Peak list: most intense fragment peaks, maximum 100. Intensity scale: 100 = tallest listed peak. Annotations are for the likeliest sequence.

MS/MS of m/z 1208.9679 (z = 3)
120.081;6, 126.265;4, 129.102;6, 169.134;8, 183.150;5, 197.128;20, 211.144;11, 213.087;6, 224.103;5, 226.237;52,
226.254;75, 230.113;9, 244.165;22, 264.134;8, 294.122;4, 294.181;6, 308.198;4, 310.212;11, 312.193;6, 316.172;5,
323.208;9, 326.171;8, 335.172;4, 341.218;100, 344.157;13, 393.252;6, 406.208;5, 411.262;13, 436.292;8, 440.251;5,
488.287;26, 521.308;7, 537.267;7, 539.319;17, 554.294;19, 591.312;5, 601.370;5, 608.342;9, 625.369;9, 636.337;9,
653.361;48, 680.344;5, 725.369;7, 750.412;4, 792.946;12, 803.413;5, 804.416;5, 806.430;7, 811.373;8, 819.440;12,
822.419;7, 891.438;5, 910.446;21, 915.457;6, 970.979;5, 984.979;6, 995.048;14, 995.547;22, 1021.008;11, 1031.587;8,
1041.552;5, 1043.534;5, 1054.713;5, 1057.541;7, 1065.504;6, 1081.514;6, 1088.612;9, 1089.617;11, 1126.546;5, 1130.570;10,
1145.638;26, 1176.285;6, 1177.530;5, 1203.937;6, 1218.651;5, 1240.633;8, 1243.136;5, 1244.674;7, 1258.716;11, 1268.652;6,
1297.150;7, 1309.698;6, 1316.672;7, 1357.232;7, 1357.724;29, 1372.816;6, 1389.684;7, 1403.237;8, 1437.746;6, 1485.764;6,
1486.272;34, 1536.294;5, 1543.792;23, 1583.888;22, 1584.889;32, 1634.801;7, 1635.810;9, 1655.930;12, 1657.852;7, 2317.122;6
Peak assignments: 341.218 y3; 1145.638 y11; 488.287 y4; 244.165 y2; 1089.617 y10 13C; 1258.716 y12; 323.208 y3-H2O; 1088.612 y10; 1240.633 b22++; 1031.587 y9; 1389.684 b26++; 1437.746 y26++; 120.081 imm. F; 129.102 y1-H2O; 312.193 a3; 601.370 y5
ID: IEPRGPTIKPC(cam)PPC(cam)KC(cam)PAPN(-nh3)LLGGPSVFIFPPK 0.30

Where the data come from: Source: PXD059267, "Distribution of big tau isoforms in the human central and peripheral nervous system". The sample derives from Homo sapiens. Proteins were cut into peptides with trypsin. The mass spectrometer used was Orbitrap Exploris 480, with HCD as the fragmentation method.